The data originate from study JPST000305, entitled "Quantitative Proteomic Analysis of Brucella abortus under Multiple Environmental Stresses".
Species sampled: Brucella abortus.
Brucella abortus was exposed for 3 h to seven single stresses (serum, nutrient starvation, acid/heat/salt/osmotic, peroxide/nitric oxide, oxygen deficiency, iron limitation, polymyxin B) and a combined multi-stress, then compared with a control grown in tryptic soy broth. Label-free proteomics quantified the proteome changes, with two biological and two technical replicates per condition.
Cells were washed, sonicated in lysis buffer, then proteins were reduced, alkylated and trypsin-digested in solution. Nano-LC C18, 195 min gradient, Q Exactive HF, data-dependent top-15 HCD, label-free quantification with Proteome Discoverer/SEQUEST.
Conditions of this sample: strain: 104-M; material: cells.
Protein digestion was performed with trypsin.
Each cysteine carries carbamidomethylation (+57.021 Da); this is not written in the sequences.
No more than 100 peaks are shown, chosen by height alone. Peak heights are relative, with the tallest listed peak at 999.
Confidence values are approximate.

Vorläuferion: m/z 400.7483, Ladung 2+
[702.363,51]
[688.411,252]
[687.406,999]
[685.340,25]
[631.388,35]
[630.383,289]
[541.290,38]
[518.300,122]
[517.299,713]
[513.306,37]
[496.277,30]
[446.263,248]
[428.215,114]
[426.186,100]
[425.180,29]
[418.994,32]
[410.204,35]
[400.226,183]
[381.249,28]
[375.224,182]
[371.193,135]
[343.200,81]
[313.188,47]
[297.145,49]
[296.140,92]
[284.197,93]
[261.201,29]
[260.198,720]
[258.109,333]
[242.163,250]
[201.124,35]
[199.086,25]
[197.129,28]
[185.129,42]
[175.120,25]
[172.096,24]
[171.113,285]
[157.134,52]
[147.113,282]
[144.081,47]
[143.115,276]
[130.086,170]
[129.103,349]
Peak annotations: y1 = 147.11, y2 = 260.20, y3 = 375.22, y4 = 446.26, y5 = 517.30, y6 = 630.38, y7 = 687.41, b2 = 171.11, b3 = 284.20, y1-H2O = 129.10, y1-NH3 = 130.09, internal-LA-CO = 157.13, internal-LA = 185.13, internal-AAD = 258.11, internal-GLAA = 313.19, internal-LAAD = 371.19, y2+i = 261.20, y5+i = 518.30, y6+i = 631.39, y7+i = 688.41
Putative peptide: LGLAADLK [0.99]
Elemental formula: C36H65N9O11
Theoretical neutral mass: 799.4804 Da
Precursor mass error: +2.1 ppm
Share of listed intensity explained: 77%
Bonds covered: 7 of 7
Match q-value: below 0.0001
Source protein: Chaperone protein ClpB (clpB, Q57B27)
Residues: 470-477
Protein's organism: Brucella abortus
Measured neutral mass: 799.482 Da
Order not shown by the fragments: none